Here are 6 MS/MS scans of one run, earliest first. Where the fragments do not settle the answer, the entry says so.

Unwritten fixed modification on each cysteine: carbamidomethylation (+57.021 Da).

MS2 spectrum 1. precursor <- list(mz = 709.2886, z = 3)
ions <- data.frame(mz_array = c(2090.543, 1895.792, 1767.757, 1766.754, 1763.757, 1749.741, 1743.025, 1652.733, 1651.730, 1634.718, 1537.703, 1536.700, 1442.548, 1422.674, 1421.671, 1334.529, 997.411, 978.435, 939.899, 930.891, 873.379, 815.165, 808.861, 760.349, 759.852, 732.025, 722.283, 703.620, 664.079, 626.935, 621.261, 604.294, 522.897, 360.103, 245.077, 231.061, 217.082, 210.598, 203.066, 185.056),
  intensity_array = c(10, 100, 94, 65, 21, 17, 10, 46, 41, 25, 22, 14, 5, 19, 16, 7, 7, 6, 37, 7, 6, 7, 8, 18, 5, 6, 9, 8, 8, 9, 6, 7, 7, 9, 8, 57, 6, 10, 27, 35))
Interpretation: DDEDDDVDTKKQKTDEDD
Estimated confidence: high, 90%
Intensity explained: 76% | Stretches of unproven order: V7-D8, T9-K10, K11-Q12, K13-D18
Ion assignments: [(203.07, "a2+"), (217.08, "internal DT"), (231.06, "b2+"), (245.08, "internal DE"), (360.10, "b3+"), (604.29, "y10++"), (703.62, "parent-NH3+++"), (722.28, "y6+"), (759.85, "y13-H2O++"), (930.89, "b16-NH3++"), (939.90, "y16-NH3++"), (978.44, "y8+"), (997.41, "y17-NH3++"), (1421.67, "y12+"), (1422.67, "y12+ isotope"), (1536.70, "y13+"), (1537.70, "y13+ isotope"), (1651.73, "y14+"), (1652.73, "y14+ isotope"), (1749.74, "y15-NH3+"), (1766.75, "y15+"), (1767.76, "y15+ isotope"), (1895.79, "y16+")]

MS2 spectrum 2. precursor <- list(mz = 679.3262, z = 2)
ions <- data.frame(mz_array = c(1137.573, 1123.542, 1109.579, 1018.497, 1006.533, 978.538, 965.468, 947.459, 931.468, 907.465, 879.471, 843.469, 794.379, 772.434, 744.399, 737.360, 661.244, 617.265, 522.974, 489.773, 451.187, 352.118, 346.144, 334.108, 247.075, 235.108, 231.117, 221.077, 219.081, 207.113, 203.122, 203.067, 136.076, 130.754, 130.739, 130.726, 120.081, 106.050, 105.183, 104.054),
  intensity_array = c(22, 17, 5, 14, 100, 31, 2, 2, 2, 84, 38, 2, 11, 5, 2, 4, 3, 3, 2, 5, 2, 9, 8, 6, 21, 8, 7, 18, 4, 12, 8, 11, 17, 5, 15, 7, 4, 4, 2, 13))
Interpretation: YASGRTTGIVMDS
Estimated confidence: very high, 99%
Intensity explained: 89% | Stretches of unproven order: Y1-A2, S3-T7
Ion assignments: [(104.05, "imm(M)"), (106.05, "y1+"), (136.08, "imm(Y)"), (203.07, "y2-H2O+"), (203.12, "internal VM-CO"), (207.11, "a2+"), (219.08, "internal MD-CO"), (221.08, "y2+"), (231.12, "internal VM"), (235.11, "b2+"), (247.08, "internal MD"), (334.11, "y3-H2O+"), (346.14, "internal VMD"), (352.12, "y3+"), (451.19, "y4+"), (737.36, "b7+"), (794.38, "b8+"), (879.47, "a9+"), (907.47, "b9+"), (978.54, "a10+"), (1006.53, "b10+"), (1018.50, "y10-H2O+"), (1109.58, "a11+"), (1123.54, "y11+"), (1137.57, "b11+")]

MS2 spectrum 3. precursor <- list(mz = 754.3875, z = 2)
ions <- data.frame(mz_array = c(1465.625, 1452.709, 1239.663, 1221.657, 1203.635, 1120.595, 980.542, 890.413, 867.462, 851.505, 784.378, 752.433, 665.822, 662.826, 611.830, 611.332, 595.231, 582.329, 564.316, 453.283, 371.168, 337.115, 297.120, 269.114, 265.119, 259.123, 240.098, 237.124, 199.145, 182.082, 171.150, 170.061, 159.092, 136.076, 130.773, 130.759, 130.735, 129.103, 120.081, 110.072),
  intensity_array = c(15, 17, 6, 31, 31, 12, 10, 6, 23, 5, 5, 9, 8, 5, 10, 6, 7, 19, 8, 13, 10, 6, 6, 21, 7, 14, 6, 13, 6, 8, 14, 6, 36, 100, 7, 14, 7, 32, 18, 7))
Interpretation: (ac)-SKGPAVGIDLGTTYS
Estimated confidence: high, 90%
Intensity explained: 47% | Stretches of unproven order: S1-V6, G7-I8, G11-T13, Y14-S15
Ion assignments: [(136.08, "imm(Y)"), (237.12, "internal TY-CO"), (265.12, "internal TY"), (269.11, "y2+"), (564.32, "b6-H2O+"), (582.33, "b6+"), (611.33, "b13-H2O++"), (611.83, "b13-NH3++"), (752.43, "b8+"), (867.46, "b9+"), (980.54, "b10+"), (1120.60, "b12-H2O+"), (1221.66, "b13-H2O+"), (1239.66, "b13+")]

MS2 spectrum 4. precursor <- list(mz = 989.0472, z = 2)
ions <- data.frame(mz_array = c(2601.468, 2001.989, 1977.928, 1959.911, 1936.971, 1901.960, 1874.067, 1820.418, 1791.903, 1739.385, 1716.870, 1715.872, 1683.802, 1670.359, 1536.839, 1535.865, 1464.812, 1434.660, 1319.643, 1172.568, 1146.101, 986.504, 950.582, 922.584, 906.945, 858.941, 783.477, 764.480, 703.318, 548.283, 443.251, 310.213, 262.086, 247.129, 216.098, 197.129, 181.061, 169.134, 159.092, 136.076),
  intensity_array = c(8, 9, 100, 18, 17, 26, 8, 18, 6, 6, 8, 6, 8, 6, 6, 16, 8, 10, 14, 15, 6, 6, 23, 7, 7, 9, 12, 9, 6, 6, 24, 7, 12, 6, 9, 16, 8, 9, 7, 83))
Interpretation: VIILNHPGQISAGYAPVLD
Estimated confidence: very low, 30%
Ion assignments: [(136.08, "imm(Y)"), (247.13, "y2+"), (443.25, "y4+")]

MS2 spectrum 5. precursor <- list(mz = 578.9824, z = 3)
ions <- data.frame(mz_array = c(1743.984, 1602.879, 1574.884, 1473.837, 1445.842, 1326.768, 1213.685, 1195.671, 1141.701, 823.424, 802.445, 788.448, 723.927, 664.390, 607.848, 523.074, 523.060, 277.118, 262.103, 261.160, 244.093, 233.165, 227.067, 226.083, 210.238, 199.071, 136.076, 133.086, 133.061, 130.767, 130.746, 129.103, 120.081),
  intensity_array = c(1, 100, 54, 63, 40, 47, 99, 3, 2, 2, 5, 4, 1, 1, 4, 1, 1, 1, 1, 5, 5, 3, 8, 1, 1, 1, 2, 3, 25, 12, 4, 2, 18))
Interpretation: LFIPRRAPFDLFEN
Estimated confidence: high, 90%
Intensity explained: 89% | Stretches of unproven order: L1-F2, I3-D10
Ion assignments: [(120.08, "imm(F)"), (133.06, "y1+"), (233.17, "a2+"), (244.09, "y2-H2O+"), (261.16, "b2+"), (262.10, "y2+"), (277.12, "internal FE"), (1195.67, "b10-H2O+"), (1213.69, "b10+"), (1326.77, "b11+"), (1445.84, "a12+"), (1473.84, "b12+"), (1574.88, "a13+"), (1602.88, "b13+")]

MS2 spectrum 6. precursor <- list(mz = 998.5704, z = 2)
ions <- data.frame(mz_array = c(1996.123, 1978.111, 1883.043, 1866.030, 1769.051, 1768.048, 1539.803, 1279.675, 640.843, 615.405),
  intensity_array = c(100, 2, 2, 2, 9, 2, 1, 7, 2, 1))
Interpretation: (ac)-ADAGIRRVVPSDLYPLVL
Estimated confidence: low, 60%
Not ruled out: IACPIWNGALAITTGVLLL (very low, 10%)
Different peptides fit this precursor.
Ion assignments under the best match: [(1279.68, "b12+"), (1768.05, "y16+"), (1866.03, "y17-NH3+"), (1883.04, "y17+"), (1996.12, "parent+")]

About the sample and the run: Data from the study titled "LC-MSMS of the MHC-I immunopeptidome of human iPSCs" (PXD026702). Derived from Homo sapiens. The study profiles MHC class I-presented peptides of human induced pluripotent stem cells to find pluripotency-associated peptides that could serve as shared tumor-specific antigens. Three iPSC lines were analysed either untreated or after interferon gamma treatment to raise MHC-I levels, each in two technical injections. No enzymatic digestion preceded the measurement of these peptides. Spectra were acquired on Q Exactive HF.